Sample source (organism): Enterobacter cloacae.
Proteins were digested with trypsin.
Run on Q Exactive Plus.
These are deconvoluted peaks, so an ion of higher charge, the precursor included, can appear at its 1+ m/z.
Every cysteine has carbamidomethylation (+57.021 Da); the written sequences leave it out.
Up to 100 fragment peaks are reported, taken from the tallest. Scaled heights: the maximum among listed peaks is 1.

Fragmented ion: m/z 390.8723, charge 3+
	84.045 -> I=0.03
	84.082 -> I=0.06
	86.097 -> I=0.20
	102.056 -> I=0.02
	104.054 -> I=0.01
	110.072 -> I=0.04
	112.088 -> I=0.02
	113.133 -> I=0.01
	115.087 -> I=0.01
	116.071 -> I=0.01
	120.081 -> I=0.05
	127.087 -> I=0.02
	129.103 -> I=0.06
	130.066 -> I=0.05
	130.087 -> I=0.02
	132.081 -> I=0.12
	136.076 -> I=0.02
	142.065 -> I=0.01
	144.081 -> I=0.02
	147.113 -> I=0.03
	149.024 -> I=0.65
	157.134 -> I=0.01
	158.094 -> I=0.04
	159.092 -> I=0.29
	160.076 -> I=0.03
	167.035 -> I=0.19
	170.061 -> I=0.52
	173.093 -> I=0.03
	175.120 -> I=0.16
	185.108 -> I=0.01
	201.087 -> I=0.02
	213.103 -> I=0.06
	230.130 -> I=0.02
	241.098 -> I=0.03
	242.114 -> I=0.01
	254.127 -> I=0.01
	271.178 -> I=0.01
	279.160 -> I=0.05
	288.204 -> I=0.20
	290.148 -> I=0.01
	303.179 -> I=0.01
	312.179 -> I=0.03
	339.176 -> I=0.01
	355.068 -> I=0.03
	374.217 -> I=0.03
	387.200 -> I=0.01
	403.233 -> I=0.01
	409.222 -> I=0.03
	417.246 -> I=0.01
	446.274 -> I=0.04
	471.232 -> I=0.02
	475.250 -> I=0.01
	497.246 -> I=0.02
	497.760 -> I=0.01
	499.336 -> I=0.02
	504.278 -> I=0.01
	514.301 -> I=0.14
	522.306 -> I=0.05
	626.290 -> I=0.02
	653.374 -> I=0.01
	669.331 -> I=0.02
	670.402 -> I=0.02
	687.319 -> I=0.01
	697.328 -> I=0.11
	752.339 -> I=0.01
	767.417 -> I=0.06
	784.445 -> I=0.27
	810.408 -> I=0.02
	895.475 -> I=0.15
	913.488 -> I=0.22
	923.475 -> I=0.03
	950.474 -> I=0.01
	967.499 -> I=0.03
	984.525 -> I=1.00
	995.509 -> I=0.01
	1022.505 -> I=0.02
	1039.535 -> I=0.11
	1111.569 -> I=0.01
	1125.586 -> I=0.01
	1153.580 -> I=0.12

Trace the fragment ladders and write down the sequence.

From precursor m/z 390.8723 and charge 3+, the neutral mass comes to 1169.595 Da.

y ladder (C-terminus first), start = water + proton (19.018):
y1 175.120: +156.102 = R
y2 288.204: +113.084 = L/I
y3 417.246: +129.042 = E
y4 514.301: +97.055 = P
y5 670.402: +156.101 = R
y6 784.445: +114.043 = N
y7 913.488: +129.043 = E
y8 984.525: +71.037 = A
MH+ - last y ion: 186.08 = W

The peptide in the match is WAENRPELR, at 1169.594 Da by calculation. The mass differences alone cannot distinguish L from I.

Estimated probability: 99%
Fragment annotation: 84.045 (E-H2O immonium), 86.097 (L/I immonium), 102.056 (E immonium), 112.088 (R-NH3 immonium), 158.094 (y1-NH3), 159.092 (W immonium), 173.093 (internal AE-CO), 175.120 (y1), 201.087 (internal AE), 230.130 (a2), 271.178 (y2-NH3), 288.204 (y2), 417.246 (y3), 471.232 (internal AENR), 497.246 (internal ENRP), 514.301 (y4), 653.374 (y5-NH3), 670.402 (y5), 767.417 (y6-NH3), 784.445 (y6), 895.475 (y7-H2O), 913.488 (y7), 967.499 (y8-NH3), 984.525 (y8)